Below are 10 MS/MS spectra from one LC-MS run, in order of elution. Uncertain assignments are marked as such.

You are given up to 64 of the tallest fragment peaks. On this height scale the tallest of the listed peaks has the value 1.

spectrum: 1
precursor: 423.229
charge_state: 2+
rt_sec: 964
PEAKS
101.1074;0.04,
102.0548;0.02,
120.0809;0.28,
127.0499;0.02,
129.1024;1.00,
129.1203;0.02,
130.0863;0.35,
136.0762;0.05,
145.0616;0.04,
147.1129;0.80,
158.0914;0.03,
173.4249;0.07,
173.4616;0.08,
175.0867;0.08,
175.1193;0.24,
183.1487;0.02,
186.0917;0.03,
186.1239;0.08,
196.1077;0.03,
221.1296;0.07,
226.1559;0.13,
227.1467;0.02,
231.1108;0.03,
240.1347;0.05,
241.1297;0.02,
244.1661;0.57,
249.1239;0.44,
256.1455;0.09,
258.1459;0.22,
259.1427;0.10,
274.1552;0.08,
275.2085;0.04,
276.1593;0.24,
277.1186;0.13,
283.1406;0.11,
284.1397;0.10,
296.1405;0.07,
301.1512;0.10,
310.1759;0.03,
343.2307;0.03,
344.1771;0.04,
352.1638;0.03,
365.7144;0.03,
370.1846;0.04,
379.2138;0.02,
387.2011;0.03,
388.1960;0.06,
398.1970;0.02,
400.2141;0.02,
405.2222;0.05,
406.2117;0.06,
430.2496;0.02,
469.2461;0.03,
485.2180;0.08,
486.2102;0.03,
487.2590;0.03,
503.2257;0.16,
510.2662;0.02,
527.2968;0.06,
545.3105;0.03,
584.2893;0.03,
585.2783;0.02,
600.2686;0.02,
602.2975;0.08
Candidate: DGKW[+15.9949]VPK (prob. 90%)
Modifications: oxidation on W4 | Theoretical neutral mass: 844.4443 Da | Bonds covered: 5 of 6 | Taxon: Fusobacterium nucleatum | Measured neutral mass: 844.443 Da
Annotation:
imm(K)	101.11
y1-H2O	129.10
y1-NH3	130.09
a2	145.06
y1	147.11
y2-H2O	226.16
y2	244.17
b3-H2O	283.14
b3	301.15
y3	343.23
y6^2	365.71
GKW[+15.9949] internal	388.20
b4-H2O	485.22
b4	503.23
y4-H2O	527.30
y4	545.31
b5-H2O	584.29
b5	602.30

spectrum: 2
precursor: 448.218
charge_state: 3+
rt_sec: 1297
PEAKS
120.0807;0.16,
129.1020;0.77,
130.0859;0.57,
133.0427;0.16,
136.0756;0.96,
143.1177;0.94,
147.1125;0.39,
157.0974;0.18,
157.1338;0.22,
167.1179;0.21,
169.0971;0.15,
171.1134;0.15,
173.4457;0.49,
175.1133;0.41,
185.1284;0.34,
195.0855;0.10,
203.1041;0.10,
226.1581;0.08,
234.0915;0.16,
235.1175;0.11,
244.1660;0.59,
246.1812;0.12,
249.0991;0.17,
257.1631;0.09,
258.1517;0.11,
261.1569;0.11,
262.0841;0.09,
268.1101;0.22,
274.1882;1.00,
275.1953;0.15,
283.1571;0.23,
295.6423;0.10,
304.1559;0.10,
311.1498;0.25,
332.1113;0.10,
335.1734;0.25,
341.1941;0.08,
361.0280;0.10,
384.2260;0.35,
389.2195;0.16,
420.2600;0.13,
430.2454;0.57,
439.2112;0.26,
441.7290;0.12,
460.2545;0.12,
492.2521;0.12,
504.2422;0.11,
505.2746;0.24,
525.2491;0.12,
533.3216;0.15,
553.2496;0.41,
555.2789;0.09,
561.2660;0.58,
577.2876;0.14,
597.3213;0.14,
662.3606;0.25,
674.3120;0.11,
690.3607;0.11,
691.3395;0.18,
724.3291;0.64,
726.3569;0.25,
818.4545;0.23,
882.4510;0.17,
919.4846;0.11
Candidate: [+26.0157]-FHQNVNSDEVK (prob. 85%)
Modifications: an acetaldehyde adduct on the N-terminus | Theoretical neutral mass: 1341.6313 Da | Bonds covered: 7 of 10 | Taxon: Fusobacterium nucleatum | Measured neutral mass: 1341.632 Da
Annotation:
imm(F)	120.08
y1-H2O	129.10
y1-NH3	130.09
y1	147.11
y2	246.18
a2	283.16
b2	311.15
b3	439.21
b4	553.25
y5	577.29
y6-NH3	674.31
y6	691.34

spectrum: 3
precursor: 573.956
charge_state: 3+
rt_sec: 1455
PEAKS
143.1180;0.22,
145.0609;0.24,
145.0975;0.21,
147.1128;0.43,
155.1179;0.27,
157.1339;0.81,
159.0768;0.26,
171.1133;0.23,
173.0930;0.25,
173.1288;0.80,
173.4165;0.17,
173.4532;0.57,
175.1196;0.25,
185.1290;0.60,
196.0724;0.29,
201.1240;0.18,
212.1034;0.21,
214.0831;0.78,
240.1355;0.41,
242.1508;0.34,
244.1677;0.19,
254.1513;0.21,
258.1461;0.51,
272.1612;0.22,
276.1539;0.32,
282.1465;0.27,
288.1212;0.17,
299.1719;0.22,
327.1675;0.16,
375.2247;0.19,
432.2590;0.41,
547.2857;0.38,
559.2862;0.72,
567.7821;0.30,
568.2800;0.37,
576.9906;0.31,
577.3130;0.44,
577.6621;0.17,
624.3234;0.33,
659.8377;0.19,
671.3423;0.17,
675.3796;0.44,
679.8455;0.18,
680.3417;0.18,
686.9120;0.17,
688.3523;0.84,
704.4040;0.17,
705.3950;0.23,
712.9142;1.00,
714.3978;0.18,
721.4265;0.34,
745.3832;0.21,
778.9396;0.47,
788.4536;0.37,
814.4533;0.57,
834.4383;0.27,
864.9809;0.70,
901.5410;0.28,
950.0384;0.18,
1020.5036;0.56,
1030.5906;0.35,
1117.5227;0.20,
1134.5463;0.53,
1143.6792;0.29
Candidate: GSSLGALNGEEKW[+15.9949]VEK (prob. 75%)
Measured neutral mass: 1718.846 Da
Annotation:
b2	145.06
y1	147.11
b3-H2O	214.08
LGA internal	242.15
y2-H2O	258.15
y2	276.15
ALN internal	299.17
b4-H2O	327.17
y3	375.22
y4-H2O	559.29
y9^2	567.78
precursor-NH3^3	568.28
y10^2	624.32
y11^2	659.84
y12^2	688.35
y5	705.40
y6	834.44
y8	1020.50
y9-NH3	1117.52
y9	1134.55

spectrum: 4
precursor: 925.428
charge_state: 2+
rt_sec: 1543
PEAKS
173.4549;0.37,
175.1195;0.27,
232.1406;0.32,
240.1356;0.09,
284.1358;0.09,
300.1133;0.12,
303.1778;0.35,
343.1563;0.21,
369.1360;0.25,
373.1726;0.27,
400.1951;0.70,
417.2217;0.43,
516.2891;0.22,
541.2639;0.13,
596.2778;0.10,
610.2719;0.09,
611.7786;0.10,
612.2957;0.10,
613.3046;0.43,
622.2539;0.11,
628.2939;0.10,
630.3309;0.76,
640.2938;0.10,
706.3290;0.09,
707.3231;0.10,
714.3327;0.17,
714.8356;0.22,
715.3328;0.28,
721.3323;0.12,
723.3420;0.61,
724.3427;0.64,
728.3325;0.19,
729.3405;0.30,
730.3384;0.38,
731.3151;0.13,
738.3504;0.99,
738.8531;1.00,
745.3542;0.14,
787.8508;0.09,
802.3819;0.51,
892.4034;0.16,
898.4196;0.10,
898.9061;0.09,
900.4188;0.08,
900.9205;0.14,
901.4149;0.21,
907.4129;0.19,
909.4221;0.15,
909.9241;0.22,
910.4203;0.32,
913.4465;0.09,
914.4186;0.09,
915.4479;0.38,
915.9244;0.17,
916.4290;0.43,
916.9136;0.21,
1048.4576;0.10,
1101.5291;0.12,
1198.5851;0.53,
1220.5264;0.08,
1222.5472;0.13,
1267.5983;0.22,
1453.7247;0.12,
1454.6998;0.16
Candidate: no reliable match
Measured neutral mass: 1848.841 Da

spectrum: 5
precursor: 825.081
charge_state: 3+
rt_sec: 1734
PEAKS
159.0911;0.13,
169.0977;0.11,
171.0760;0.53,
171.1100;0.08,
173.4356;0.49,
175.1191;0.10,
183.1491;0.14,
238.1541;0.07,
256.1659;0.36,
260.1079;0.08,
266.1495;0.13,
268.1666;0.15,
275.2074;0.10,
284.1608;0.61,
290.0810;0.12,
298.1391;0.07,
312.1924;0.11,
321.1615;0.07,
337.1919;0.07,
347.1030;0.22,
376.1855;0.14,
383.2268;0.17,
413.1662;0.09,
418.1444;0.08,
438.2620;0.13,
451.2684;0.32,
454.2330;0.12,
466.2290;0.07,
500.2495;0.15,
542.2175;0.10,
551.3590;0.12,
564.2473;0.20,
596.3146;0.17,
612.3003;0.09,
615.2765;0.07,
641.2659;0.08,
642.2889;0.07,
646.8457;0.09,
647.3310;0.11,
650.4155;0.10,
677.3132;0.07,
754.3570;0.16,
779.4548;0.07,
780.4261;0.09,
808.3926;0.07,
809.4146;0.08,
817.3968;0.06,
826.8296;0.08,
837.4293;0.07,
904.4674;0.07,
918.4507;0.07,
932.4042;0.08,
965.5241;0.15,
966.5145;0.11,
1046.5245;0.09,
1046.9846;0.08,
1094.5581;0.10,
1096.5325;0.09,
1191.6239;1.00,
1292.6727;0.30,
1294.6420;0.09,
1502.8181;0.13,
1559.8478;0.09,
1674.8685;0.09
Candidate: [+42.0106]-AGIVC[+57.0215]EGANGPITPEADEVLYKK (prob. 85%)
Modifications: acetylation on the N-terminus and carbamidomethylation on C5 | Theoretical neutral mass: 2472.2206 Da | Bonds covered: 14 of 22 | Taxon: Fusobacterium nucleatum | Measured neutral mass: 2472.221 Da
Annotation:
b2	171.08
a3	256.17
VC[+57.0215] internal	260.11
b3-H2O	266.15
GPI internal	268.17
y2	275.21
b3	284.16
C[+57.0215]E internal	290.08
PEA internal	298.14
PIT internal	312.19
C[+57.0215]EG internal	347.10
b4	383.23
PEAD internal	413.17
y4	551.36
y10^2	596.31
y11^2	646.85
y5	650.42
y6	779.45
y14^2	780.43
y15^2	837.43
y8	965.52
y9	1094.56
y10	1191.62
y11	1292.67
y13	1502.82
y14	1559.85

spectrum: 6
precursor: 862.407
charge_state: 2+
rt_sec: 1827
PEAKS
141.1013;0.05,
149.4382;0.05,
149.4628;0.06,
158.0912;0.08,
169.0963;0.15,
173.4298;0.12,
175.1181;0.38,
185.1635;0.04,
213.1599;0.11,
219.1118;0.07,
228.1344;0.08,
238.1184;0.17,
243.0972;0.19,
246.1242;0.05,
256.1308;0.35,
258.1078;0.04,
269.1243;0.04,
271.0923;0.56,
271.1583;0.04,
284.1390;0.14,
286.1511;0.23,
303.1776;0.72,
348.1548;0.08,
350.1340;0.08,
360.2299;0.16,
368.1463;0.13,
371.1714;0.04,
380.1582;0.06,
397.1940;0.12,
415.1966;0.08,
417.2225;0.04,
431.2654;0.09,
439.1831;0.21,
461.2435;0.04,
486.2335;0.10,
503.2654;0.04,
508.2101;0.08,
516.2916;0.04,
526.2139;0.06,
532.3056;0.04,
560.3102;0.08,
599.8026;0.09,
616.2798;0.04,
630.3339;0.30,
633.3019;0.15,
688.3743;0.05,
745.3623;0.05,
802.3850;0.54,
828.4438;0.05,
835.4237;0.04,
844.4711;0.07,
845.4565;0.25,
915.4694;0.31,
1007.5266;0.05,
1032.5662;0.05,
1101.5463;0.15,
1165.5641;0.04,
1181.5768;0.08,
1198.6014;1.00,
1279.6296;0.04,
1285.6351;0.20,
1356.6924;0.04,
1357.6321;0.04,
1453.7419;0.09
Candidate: [+26.0157]-EDPASPWLGDNVNAGR (prob. 90%)
Modifications: an acetaldehyde adduct on the N-terminus | Theoretical neutral mass: 1722.7962 Da | Bonds covered: 13 of 15 | Taxon: Fusobacterium nucleatum | Measured neutral mass: 1722.799 Da
Annotation:
PA-CO internal	141.10
y1-NH3	158.09
PA internal	169.10
y1	175.12
PAS-H2O internal	238.12
a2	243.10
PAS internal	256.13
b2	271.09
PW internal	284.14
y3-NH3	286.15
y3	303.18
b3-H2O	350.13
b3	368.15
SPW internal	371.17
y4	417.22
b4	439.18
b5-H2O	508.21
y5	516.29
b5	526.21
y11^2	599.80
y6	630.33
y7	745.36
y8	802.39
y9	915.47
y10	1101.55
y11-NH3	1181.58
y11	1198.60
y12	1285.64
y14	1453.74

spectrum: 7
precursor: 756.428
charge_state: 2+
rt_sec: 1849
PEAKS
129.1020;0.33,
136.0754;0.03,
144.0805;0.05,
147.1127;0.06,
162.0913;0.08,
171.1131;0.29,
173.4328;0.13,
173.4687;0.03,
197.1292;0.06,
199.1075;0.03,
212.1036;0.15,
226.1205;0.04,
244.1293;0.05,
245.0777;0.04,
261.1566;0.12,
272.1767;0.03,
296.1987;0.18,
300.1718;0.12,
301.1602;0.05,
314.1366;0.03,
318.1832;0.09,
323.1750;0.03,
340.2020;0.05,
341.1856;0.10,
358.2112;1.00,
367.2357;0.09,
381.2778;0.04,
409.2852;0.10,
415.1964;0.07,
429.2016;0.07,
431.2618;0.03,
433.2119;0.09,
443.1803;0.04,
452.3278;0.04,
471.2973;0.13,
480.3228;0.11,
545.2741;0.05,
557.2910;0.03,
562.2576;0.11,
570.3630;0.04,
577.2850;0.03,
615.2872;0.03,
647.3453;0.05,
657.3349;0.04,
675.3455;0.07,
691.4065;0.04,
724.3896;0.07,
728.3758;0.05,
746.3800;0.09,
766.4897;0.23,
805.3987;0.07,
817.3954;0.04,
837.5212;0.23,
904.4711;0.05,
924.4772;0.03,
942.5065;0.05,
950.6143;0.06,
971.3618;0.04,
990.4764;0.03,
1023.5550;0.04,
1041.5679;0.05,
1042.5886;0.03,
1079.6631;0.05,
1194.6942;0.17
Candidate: [+42.0106]-FKDEIAPVVIPNK (prob. 85%)
Modifications: acetylation on the N-terminus | Theoretical neutral mass: 1510.8395 Da | Bonds covered: 10 of 12 | Taxon: Fusobacterium nucleatum | Measured neutral mass: 1510.841 Da
Annotation:
y1-H2O	129.10
y1	147.11
a1	162.09
PV internal	197.13
PN internal	212.10
y2-NH3	244.13
DE internal	245.08
y2	261.16
PVV internal	296.20
b2-H2O	300.17
b2-NH3	301.16
b2	318.18
y3-H2O	340.20
y3-NH3	341.19
y3	358.21
APVV internal	367.24
PVVI internal	409.29
b3-H2O	415.20
DEIA internal	429.20
b3	433.21
y4	471.30
b4	562.26
y5	570.36
a5	647.35
b5-H2O	657.33
b5	675.35
b6-H2O	728.38
b6	746.38
y7	766.49
y8	837.52
b8-H2O	924.48
b8	942.51
y9	950.61
b9-H2O	1023.56
b9	1041.57
y10	1079.66
y11	1194.69

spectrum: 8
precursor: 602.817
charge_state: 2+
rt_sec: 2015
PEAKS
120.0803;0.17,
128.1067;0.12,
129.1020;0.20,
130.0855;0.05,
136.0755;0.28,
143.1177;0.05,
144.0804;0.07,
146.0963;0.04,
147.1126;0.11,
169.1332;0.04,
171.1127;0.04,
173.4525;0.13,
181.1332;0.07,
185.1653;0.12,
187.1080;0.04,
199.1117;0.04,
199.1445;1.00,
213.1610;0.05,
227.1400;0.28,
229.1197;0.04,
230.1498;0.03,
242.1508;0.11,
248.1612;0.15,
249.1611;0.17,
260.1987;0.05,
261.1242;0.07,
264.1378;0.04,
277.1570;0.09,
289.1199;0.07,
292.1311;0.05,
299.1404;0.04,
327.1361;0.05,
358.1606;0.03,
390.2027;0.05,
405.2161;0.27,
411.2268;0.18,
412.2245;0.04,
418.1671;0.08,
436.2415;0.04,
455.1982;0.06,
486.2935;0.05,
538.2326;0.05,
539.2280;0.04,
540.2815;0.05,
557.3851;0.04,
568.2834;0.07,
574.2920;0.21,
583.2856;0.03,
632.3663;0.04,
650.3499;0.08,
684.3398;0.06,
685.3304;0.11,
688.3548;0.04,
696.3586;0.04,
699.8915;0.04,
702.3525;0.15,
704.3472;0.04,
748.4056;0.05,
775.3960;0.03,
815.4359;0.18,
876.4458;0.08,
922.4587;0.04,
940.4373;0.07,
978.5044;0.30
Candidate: [+42.0106]-AIYLQYYTK (prob. 85%)
Modifications: acetylation on the N-terminus | Theoretical neutral mass: 1203.6176 Da | Bonds covered: 7 of 8 | Taxon: Fusobacterium nucleatum | Measured neutral mass: 1203.619 Da
Annotation:
y1-H2O	129.10
y1-NH3	130.09
imm(Y)	136.08
y1	147.11
a2	199.14
b2	227.14
y2-H2O	230.15
LQ internal	242.15
y2	248.16
IY-CO internal	249.16
QY-CO internal	264.14
IY internal	277.16
QY internal	292.13
YY-CO internal	299.14
YY internal	327.14
b3	390.20
YLQ internal	405.22
y3	411.23
QYY internal	455.20
YLQY internal	568.28
y4	574.29
y5-H2O	684.34
y5-NH3	685.33
y5	702.35
y6	815.44
b7-NH3	940.44
y7	978.50

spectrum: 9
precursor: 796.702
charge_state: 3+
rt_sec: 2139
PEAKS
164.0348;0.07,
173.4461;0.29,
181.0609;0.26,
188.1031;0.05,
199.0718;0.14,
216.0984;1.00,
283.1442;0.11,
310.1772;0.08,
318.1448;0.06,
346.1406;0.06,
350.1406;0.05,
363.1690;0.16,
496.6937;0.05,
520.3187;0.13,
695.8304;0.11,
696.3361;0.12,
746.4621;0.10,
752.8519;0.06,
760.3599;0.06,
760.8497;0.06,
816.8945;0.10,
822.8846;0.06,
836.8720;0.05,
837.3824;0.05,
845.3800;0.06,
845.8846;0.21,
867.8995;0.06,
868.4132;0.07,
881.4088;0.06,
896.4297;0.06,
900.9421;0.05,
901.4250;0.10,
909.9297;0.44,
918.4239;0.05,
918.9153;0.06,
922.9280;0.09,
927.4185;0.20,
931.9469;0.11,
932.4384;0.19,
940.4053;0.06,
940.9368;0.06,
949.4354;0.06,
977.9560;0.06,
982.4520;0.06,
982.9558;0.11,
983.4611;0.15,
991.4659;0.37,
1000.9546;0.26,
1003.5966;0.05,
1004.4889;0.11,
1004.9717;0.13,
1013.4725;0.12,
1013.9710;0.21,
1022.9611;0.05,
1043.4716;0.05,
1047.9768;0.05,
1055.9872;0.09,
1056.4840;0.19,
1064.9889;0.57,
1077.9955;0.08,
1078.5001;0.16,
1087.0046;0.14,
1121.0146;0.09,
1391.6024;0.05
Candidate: SQFYGEIEAYLYQHTPLYK with a calcium ion in place of two protons (+37.947 Da) (unlocalised) (prob. 40%)
Measured neutral mass: 2387.084 Da
Annotation:
a2	188.10
b2-NH3	199.07
b2	216.10
y2	310.18
b3-NH3	346.14
b3	363.17
y4	520.32
y15-H2O^2	922.93
y15^2	931.95
y16-NH3^2	1004.97
y16^2	1013.47
y16^2 13C	1013.97
y17-H2O^2	1078.00
y17-NH3^2	1078.50
y17^2	1087.00

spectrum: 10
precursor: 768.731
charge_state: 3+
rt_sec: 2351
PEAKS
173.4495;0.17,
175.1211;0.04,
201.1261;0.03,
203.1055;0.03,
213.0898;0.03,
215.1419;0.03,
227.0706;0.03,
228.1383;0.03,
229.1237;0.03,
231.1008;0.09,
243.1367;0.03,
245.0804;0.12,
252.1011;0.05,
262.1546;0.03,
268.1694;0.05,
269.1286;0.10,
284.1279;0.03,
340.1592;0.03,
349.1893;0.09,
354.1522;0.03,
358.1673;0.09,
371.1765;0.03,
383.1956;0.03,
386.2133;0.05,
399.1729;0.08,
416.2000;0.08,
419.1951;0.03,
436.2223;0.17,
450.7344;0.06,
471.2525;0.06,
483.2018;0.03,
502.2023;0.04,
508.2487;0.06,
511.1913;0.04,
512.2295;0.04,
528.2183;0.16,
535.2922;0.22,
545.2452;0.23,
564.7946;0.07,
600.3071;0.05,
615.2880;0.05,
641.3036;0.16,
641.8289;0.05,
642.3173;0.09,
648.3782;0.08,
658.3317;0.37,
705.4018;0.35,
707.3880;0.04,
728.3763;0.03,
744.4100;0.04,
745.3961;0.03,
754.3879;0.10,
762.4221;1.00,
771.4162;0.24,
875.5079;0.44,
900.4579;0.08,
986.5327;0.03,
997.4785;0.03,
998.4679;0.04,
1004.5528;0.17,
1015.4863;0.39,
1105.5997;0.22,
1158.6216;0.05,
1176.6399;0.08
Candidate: [+26.0157]-QNFELLEDLATEIGGIVSSSR (prob. 85%)
Modifications: an acetaldehyde adduct on the N-terminus | Theoretical neutral mass: 2303.1645 Da | Bonds covered: 19 of 20 | Taxon: Fusobacterium nucleatum | Measured neutral mass: 2303.171 Da
Annotation:
y1	175.12
DL-CO internal	201.13
TE-CO internal	203.11
TE-H2O internal	213.09
EL-CO internal	215.14
ED-H2O internal	227.07
IGG internal	228.14
DL internal	229.12
TE internal	231.10
EL internal	243.14
ED internal	245.08
b2-NH3	252.10
y2	262.15
b2	269.13
y3	349.19
LED internal	358.17
b3-NH3	399.17
b3	416.20
y4-NH3	419.20
y4	436.22
LLED internal	471.25
b4-NH3	528.22
y5	535.29
b4	545.25
b5-NH3	641.30
y6	648.38
b5	658.33
y7	705.40
y8-H2O	744.41
y8-NH3	745.40
b6-NH3	754.39
y8	762.42
b6	771.42
y9	875.51
b7	900.46
y10-H2O	986.53
b8-H2O	997.48
b8-NH3	998.47
y10	1004.55
b8	1015.49
y11	1105.60
y12-H2O	1158.62
y12	1176.64

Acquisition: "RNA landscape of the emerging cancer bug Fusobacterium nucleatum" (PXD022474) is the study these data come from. Sample from Fusobacterium nucleatum subsp. nucleatum ATCC 23726. The study maps the RNA landscape of Fusobacterium nucleatum and tests the regulatory sRNA FoxI by proteomics. Total protein or outer membrane fractions were analysed from bacteria carrying an empty vector, a FoxI overexpression plasmid, or a plasmid expressing the mutant FoxI-3C, with a gel region of interest analysed. Sample conditions: strain: ATCC 23726. Protease used: trypsin. Instrument = Orbitrap Fusion; fragmentation = HCD.